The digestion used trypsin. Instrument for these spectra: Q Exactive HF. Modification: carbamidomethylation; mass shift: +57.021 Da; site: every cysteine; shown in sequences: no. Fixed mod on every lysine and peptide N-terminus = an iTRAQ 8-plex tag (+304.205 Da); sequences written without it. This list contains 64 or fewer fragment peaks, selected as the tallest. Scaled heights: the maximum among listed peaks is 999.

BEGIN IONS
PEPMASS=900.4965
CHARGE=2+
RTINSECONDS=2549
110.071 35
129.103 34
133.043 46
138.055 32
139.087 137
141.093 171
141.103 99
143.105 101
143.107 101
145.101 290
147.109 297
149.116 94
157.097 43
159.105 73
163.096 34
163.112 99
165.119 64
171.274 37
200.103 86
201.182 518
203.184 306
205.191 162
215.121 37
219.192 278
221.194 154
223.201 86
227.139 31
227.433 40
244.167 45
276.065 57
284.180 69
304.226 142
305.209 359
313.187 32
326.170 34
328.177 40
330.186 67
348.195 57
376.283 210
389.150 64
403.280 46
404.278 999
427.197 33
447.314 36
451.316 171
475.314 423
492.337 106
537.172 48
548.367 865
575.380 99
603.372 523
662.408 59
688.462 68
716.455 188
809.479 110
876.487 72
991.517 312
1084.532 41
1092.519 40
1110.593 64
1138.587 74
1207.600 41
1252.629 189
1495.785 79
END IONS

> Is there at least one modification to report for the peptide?
None to report.

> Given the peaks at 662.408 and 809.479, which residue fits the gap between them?
The match is phenylalanine (F): gap 147.071, residue mass 147.068.

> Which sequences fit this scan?
VAQLCDFNPK, almost certain

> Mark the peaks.
* 133.04 = imm. C(cam)
* 200.10 = int AQ
* 276.07 = int CD
* 305.21 = cleaved tag
* 313.19 = int AQL
* 376.28 = a1
* 404.28 = b1
* 451.32 = y1
* 475.31 = b2
* 537.17 = int CDFN
* 548.37 = y2
* 575.38 = a3
* 603.37 = b3
* 662.41 = y3
* 688.46 = a4
* 716.46 = b4
* 809.48 = y4
* 876.49 = b5
* 991.52 = b6
* 1084.53 = y6
* 1138.59 = b7
* 1252.63 = b8

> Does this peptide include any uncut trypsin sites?
Count: 0.

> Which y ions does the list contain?
y1, y2, y3, y4 and y6.

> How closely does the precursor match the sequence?
Expected m/z 900.5003; deviation -4.3 ppm.